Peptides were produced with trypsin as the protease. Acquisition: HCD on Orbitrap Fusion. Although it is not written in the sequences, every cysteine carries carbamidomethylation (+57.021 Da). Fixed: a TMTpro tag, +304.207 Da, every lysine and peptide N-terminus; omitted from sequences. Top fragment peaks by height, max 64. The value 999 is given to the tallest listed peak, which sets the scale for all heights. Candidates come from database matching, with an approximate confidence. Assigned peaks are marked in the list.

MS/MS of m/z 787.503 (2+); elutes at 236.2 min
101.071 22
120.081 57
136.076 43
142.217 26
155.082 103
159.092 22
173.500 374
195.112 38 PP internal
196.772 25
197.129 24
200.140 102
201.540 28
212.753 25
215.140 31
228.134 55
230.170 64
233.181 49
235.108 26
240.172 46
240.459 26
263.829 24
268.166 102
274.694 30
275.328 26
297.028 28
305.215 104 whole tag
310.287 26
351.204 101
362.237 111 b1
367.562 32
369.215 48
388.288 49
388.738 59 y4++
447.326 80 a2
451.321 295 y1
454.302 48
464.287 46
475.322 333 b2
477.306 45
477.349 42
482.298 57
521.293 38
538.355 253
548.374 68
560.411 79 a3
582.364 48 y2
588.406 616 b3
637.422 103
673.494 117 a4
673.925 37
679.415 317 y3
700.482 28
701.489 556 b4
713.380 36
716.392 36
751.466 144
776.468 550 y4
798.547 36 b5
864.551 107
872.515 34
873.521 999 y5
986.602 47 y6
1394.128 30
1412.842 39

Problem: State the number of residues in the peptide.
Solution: Length: 9 residues.

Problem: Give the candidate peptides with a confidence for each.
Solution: GLLLPPPMK, probability 0.99

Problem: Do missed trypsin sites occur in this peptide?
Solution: No site was missed.

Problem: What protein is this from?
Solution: Eukaryotic translation initiation factor 5B (Eif5b, Q05D44), residues 899 to 907.

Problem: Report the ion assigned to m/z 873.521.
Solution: The annotation at m/z 873.521 is y5, which stands for the last 5 residues (PPPMK), charge 1+.

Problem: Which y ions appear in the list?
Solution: y1, y2, y3, y4, y5 and y6.